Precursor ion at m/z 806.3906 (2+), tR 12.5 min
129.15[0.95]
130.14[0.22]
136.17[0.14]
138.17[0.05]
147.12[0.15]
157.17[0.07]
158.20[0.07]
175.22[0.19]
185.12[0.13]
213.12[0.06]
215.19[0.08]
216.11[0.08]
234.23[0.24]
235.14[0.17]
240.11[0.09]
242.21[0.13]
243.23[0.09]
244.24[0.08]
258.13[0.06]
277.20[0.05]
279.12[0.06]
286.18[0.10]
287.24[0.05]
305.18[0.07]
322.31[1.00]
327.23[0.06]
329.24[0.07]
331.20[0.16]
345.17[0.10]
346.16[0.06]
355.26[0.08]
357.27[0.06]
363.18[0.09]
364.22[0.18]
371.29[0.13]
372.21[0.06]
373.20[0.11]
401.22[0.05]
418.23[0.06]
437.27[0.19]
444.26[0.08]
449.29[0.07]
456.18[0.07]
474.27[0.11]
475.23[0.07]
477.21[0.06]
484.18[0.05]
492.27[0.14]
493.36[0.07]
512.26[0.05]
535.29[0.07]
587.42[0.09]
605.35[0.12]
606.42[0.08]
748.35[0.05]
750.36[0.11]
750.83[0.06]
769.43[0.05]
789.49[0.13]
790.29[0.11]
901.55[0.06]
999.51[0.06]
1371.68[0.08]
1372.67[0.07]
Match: IKEDQTEYLEESK, 99%
Mods: none; Formula: C69H110N16O28; Calculated monoisotopic mass: 1610.7675 Da; Matched intensity: 33%; Bonds covered: 8 of 12; Measured neutral mass: 1610.767 Da
Peak labels: 129.15 -> y1-H2O, 234.23 -> y2, 147.12 -> y1, 136.17 -> Imm-Y, 492.27 -> y4, 371.29 -> b3, 242.21 -> b2, 605.35 -> y5, 474.27 -> y4-H2O, 345.17 -> y3-H2O, 587.42 -> y5-H2O, 363.18 -> y3, 216.11 -> y2-H2O, 449.29 -> y7 2+

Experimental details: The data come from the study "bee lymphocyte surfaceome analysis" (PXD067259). Sample organism: Apis mellifera. Sample details: material: hemocytes; extract: cell-surface tryptic shaving peptides. Digestion protease: trypsin. The mass spectrometer used was Orbitrap Exploris 240, with HCD as the fragmentation method. Fragment m/z values are accurate only to about 0.5.